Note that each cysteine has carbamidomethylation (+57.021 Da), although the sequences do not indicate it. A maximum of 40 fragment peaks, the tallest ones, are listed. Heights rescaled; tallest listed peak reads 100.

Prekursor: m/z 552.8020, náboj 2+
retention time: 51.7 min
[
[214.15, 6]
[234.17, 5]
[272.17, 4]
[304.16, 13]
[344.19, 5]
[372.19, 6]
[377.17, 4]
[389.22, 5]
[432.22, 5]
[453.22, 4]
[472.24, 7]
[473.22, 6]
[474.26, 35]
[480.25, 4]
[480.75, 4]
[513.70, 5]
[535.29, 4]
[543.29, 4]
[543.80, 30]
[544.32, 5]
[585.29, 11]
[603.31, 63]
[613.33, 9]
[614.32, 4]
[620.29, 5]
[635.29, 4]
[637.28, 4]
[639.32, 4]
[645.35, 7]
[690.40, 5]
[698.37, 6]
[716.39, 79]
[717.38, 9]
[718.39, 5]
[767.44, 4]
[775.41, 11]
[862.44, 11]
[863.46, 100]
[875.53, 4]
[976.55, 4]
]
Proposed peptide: QLFLEAVER
P(correct): 0.99
Alternatives: none found
Modifications: none
Theoretical neutral mass: 1103.5975 Da
Mass error: -7.3 ppm
Intensity explained: 73%
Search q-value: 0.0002
Protein: Transport and Golgi organization protein 2 homolog (TANGO2, Q6ICL3)
Residues: 172-180
Observed mass: 1103.589 Da
Residues whose order the peaks leave open: A6-V7, E8-R9
Matched peaks: 214.15 [a_2] | 304.16 [y_2] | 372.19 [b_3-NH3] | 389.22 [b_3] | 474.26 [y_4] | 543.80 [precursor-H2O++] | 585.29 [y_5-H2O] | 603.31 [y_5] | 613.33 [b_5-H2O] | 614.32 [b_5-NH3] | 698.37 [y_6-H2O] | 716.39 [y_6] | 863.46 [y_7] | 976.55 [y_8]

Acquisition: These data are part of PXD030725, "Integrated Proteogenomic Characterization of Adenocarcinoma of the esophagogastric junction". The origin of the sample is Homo sapiens. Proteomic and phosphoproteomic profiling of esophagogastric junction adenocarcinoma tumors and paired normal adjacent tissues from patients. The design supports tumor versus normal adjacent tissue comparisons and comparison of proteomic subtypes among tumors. Recorded for this sample: material: esophagogastric junction tissue. Digestion protease: trypsin. Run on autoflex.